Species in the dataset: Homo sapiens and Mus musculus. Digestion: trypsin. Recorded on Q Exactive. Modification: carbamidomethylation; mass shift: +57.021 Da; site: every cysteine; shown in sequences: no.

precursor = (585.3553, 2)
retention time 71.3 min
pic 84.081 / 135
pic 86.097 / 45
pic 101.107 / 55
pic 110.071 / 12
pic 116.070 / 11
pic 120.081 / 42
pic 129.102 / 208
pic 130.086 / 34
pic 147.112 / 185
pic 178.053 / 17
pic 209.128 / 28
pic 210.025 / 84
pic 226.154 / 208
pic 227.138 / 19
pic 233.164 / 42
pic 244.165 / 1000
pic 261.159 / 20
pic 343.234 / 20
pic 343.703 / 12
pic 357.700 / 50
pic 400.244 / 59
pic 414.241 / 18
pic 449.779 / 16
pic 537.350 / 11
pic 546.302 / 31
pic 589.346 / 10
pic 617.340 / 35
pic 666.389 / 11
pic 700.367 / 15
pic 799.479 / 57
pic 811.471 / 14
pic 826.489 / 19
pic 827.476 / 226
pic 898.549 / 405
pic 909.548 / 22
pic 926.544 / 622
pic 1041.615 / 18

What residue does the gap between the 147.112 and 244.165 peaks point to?
Spacing 97.053 -> proline (P), residue mass 97.053.

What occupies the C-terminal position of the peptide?
Lysine (K)

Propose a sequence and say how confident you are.
FIERAPLVPK (almost certain, 99%)

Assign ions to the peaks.
* 84.081 = immonium K-17
* 86.097 = immonium L/I
* 101.107 = immonium K
* 120.081 = immonium F
* 129.102 = y1-18
* 130.086 = y1-17
* 147.112 = y1
* 226.154 = y2-18
* 227.138 = y2-17
* 233.164 = a2
* 244.165 = y2
* 261.159 = b2
* 343.234 = y3
* 357.700 = b6^2
* 414.241 = b7^2
* 546.302 = b4
* 589.346 = a5
* 617.340 = b5
* 799.479 = a7
* 827.476 = b7
* 898.549 = a8
* 909.548 = y8
* 926.544 = b8

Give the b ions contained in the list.
b2, b4, b5, b6, b7 and b8.

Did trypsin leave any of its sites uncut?
Yes, 1; the enzyme did not cut after R4.

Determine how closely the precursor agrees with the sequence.
That is an error of -0.7 ppm, since the calculated m/z is 585.3557.